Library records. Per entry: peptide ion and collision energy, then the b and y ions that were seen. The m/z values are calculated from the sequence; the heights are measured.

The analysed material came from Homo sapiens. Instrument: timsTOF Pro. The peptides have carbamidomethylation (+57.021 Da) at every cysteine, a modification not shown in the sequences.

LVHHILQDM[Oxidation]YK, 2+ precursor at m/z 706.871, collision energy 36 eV
    "213.160","23" b2+
    "310.176","18" y2+
    "350.219","100" b3+
    "457.212","26" y3+
    "487.278","17" b4+
    "572.238","27" y4+
    "600.362","16" b5+
    "700.297","20" y5+
    "713.446","17" b6+
    "813.381","35" y6+
    "841.504","18" b7+
    "926.465","16" y7+
    "956.531","14" b8+
    "1063.524","4" y8+
    "1103.567","3" b9+
    "1266.630","4" b10+

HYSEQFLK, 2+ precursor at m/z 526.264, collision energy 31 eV
    "301.130","33" b2+
    "407.265","74" y3+
    "517.204","38" b4+
    "535.324","52" y4+
    "645.263","62" b5+
    "751.398","57" y6+
    "792.331","21" b6+
    "905.415","100" b7+
    "914.462","73" y7+

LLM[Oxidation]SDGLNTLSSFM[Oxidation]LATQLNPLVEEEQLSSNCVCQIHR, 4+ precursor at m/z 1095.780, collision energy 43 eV
    "312.178","99" y2+
    "374.211","43" b3+
    "461.243","26" b4+
    "553.320","87" y4+
    "576.270","47" b5+
    "633.291","68" b6+
    "713.351","58" y5+
    "746.375","63" b7+
    "860.418","53" b8+
    "961.466","14" b9+
    "972.450","29" y7+
    "994.452","100" y16++
    "1050.994","51" y17++
    "1074.550","58" b10+
    "1086.493","47" y8+
    "1099.520","84" y18++
    "1156.542","41" y19++
    "1161.582","82" b11+
    "1213.084","16" y20++
    "1260.557","74" y10+
    "1277.113","76" y21++
    "1327.637","58" y22++
    "1363.155","14" y23++
    "1373.641","68" y11+
    "1419.697","30" y24++

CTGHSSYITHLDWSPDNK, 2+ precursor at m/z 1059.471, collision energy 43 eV
    "261.156","55" y2+
    "319.107","23" b3+
    "456.166","46" b4+
    "473.235","100" y4+
    "560.267","63" y5+
    "746.347","43" y6+
    "861.374","58" y7+
    "906.377","52" b8+
    "974.458","47" y8+
    "1007.425","40" b9+

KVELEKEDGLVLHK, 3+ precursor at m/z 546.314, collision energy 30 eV
    "284.172","78" y2+
    "397.256","30" y3+
    "428.742","100" b7++
    "470.297","89" b4+
    "496.324","67" y4+
    "599.340","70" b5+
    "620.843","46" b11++
    "666.430","89" y6+
    "727.435","78" b6+
    "754.920","16" y13++
    "910.499","56" y8+
    "1141.610","49" b10+

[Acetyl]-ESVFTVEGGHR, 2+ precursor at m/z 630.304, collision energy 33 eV
    "312.178","100" y2+
    "369.199","70" y3+
    "426.221","68" y4+
    "555.263","36" y5+
    "606.277","77" b5+
    "654.332","95" y6+
    "705.345","36" b6+
    "755.379","67" y7+
    "902.448","67" y8+
    "948.431","54" b9+
    "1001.516","12" y9+
    "1085.490","75" b10+

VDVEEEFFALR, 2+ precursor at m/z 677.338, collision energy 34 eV
    "215.103","40" b2+
    "288.203","78" y2+
    "314.171","64" b3+
    "359.240","57" y3+
    "443.214","43" b4+
    "506.309","63" y4+
    "572.256","48" b5+
    "653.377","74" y5+
    "701.299","37" b6+
    "782.420","100" y6+
    "911.462","92" y7+
    "995.436","19" b8+
    "1040.505","93" y8+
    "1066.473","7" b9+
    "1139.573","29" y9+
    "1254.600","43" y10+

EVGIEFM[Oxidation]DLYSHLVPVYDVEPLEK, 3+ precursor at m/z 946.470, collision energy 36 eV
    "229.118","24" b2+
    "276.155","21" y2+
    "286.140","60" b3+
    "399.224","23" b4+
    "486.292","30" y4+
    "528.266","21" b5+
    "594.811","100" y10++
    "615.335","20" y5+
    "644.345","36" y11++
    "675.335","20" b6+
    "714.403","9" y6+
    "719.321","37" b12++
    "769.417","30" y13++
    "775.863","26" b13++
    "812.933","20" y14++
    "822.370","9" b7+
    "825.398","59" b14++
    "829.430","21" y7+
    "937.397","25" b8+
    "951.006","16" y16++
    "992.494","13" y8+
    "1004.990","28" b17++
    "1008.520","26" y17++
    "1050.481","22" b9+
    "1062.503","19" b18++
    "1082.038","37" y18++
    "1091.562","5" y9+
    "1155.572","22" y19++
    "1176.559","9" b20++
    "1188.615","37" y10+
    "1213.545","13" b10+
    "1220.093","25" y20++
    "1225.085","11" b21++
    "1276.635","13" y21++
    "1287.683","16" y11+
    "1305.146","21" y22++

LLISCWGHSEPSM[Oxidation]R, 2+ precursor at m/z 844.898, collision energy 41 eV
    "227.175","45" b2+
    "340.259","28" b3+
    "409.186","48" y3+
    "427.292","34" b4+
    "506.239","67" y4+
    "587.322","100" b5+
    "635.282","71" y5+
    "722.314","34" y6+
    "830.423","26" b7+
    "859.373","49" y7+
    "916.394","68" y8+
    "967.482","21" b8+
    "1054.514","27" b9+
    "1102.474","26" y9+
    "1262.504","44" y10+
    "1349.536","44" y11+
    "1367.641","60" b12+
    "1462.620","11" y12+

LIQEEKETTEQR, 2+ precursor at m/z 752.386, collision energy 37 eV
    "303.178","30" y2+
    "355.234","33" b3+
    "432.220","56" y3+
    "484.277","25" b4+
    "533.268","24" y4+
    "613.319","10" b5+
    "634.315","52" y5+
    "741.414","25" b6+
    "763.358","43" y6+
    "891.453","100" y7+
    "1020.496","15" y8+
    "1277.597","20" y10+
    "1390.681","23" y11+